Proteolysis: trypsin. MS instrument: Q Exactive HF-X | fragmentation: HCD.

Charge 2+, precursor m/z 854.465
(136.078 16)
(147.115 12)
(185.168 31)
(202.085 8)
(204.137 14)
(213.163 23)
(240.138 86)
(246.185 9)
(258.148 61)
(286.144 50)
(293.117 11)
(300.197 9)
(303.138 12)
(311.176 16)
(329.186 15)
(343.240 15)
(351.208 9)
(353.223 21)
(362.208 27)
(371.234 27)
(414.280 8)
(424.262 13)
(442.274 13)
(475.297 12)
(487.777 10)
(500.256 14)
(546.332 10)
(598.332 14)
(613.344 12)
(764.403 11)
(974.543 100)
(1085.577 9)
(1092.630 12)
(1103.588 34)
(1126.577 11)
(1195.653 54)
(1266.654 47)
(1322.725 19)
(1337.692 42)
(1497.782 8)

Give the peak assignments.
[(147.115, "y1 +K"), (204.137, "y2 +G"), (362.208, "y4 +GT"), (475.297, "y5 +I"), (546.332, "y6 +A"), (764.403, "y7 +W(+31.99)"), (974.543, "y9 +PI"), (487.777, "y9++"), (1103.588, "y10 +E"), (1266.654, "y11 +Y"), (1337.692, "y12 +A"), (258.148, "b3 +ASV"), (371.234, "b4 +I"), (442.274, "b5 +A"), (1085.577, "y10-H2O"), (240.138, "b3-H2O"), (353.223, "b4-H2O"), (424.262, "b5-H2O"), (343.240, "a4"), (414.280, "a5"), (185.168, "internal VI-CO"), (213.163, "internal VI"), (293.117, "internal YE"), (300.197, "internal SVI"), (329.186, "internal IGTG"), (500.256, "internal PIW(+31.99)A"), (613.344, "internal PIW(+31.99)AI"), (136.078, "Y immonium")]

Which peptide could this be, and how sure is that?
ASVIAYEPIW(+31.99)AIGTGK (prob. 0.90)

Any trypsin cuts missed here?
Missed cleavages: none.

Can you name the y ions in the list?
y1, y2, y4, y5, y6, y7, y9, y10, y11 and y12.

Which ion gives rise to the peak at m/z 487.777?
m/z 487.777 is labelled y9++, which refers to the last 9 residues (PIWAIGTGK), charge 2+.